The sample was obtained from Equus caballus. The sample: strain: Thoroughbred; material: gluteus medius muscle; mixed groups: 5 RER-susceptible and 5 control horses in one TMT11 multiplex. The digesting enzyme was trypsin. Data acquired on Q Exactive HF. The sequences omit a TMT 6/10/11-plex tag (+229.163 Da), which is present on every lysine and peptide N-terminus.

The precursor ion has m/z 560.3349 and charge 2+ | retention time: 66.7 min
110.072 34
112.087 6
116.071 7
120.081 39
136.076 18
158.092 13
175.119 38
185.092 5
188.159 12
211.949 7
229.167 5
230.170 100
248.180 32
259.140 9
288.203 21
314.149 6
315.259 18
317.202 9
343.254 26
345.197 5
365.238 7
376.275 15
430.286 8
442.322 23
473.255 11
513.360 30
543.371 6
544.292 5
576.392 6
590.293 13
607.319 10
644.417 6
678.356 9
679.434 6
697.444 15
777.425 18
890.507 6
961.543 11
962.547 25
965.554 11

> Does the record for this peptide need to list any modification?
No, there is none to report.

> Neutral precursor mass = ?
M = (m/z − 1.00728) × 2 = 1118.655 Da.

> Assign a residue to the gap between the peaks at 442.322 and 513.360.
Spacing 71.038 -> alanine (A), residue mass 71.037.

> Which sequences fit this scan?
IVAPSFTR
Estimated probability: 99%

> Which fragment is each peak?
112.087 is imm. R-NH3, 120.081 is imm. F, 158.092 is y1-NH3, 175.119 is y1, 185.092 is internal-PS, 230.170 is intact tag, 259.140 is y2-NH3, 315.259 is a1, 343.254 is b1, 442.322 is b2, 513.360 is b3, 590.293 is y5-NH3, 607.319 is y5, 678.356 is y6, 679.434 is b5-H2O, 697.444 is b5, 777.425 is y7

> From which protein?
Titin (TTN, A0A5F5PKC5), residues 7538 to 7545.

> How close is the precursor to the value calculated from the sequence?
The mass error is -8.8 ppm, as the calculated m/z is 560.3398.

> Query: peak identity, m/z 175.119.
The ion y1 accounts for m/z 175.119: the last residue (R), charge 1+.